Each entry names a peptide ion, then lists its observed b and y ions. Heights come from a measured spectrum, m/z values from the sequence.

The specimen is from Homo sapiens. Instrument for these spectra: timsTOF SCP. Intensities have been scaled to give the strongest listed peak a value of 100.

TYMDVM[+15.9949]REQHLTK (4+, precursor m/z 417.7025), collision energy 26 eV
248.1605 74 y2
361.2445 79 y3
498.3035 43 y4
511.1857 78 b4
579.3084 68 y9++
626.3621 78 y5
636.8219 100 y10++
702.3421 41 y11++
755.4046 32 y6
913.3906 53 b7
1042.4332 32 b8

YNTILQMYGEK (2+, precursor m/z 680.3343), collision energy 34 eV
333.1768 60 y3
492.2453 100 b4
496.2402 63 y4
627.2807 55 y5
755.3392 82 y6
868.4233 13 y7

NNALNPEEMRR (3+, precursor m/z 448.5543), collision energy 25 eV
296.1552 41 y4++
300.1302 25 b3
409.2029 63 y6++
462.2606 30 y3
466.2244 38 y7++
522.7664 27 y8++
558.2849 100 y9++
585.2720 28 b10++
615.3064 17 y10++
817.3985 14 y6

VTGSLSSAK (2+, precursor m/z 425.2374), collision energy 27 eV
305.1819 83 y3
345.1768 48 b4
392.2140 61 y4
505.2980 39 y5
592.3301 4 y6
649.3515 100 y7
750.3992 46 y8

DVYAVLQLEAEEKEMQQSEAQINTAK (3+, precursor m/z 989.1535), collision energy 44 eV
378.1660 71 b3
433.2405 89 y4
449.2031 69 b4
548.2715 100 b5
661.3555 61 b6
745.4203 71 y7
902.4982 53 b8
1032.4811 65 y18++
1089.0232 48 y19++
1153.0525 69 y20++
1209.5945 61 y21++

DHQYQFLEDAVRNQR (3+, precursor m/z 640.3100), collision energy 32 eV
253.0931 50 b2
372.2172 49 y6++
381.1517 100 b3
417.2205 38 y3
429.7307 55 y7++
494.2520 51 y8++
544.2150 36 b4
550.7940 78 y9++
624.3282 74 y10++
688.3575 50 y11++
743.4271 21 y6
769.8892 68 y12++
819.3420 57 b6
833.9185 62 y13++
1176.4956 32 b9

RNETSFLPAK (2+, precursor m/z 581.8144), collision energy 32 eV
315.2027 97 y3
400.1939 21 b3
501.2416 70 b4
575.3552 49 y5
588.2736 25 b5
735.3420 100 b6
848.4261 77 b7
1016.5160 64 b9

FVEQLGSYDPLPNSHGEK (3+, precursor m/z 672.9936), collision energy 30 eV
247.1441 58 b2
376.1867 51 b3
384.6854 76 y7++
441.2274 64 y8++
470.2358 56 y4
489.7538 50 y9++
504.2453 56 b4
617.3293 44 b5
628.7990 75 y11++
671.3107 51 y6
672.3149 22 y12++
674.3508 31 b6
700.8257 82 y13++
757.3677 64 y14++
768.3635 42 y7
821.3970 80 y15++
881.4476 33 y8
885.9183 56 y16++
935.4525 100 y17++
935.9340 53 b17++
978.5003 42 y9
1039.4731 12 b9
1093.5272 36 y10

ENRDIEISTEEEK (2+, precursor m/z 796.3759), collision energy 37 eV
276.1554 100 y2
400.1939 86 b3
405.1980 40 y3
515.2208 91 b4
722.3203 14 y6
835.4044 54 y7
957.4636 53 b8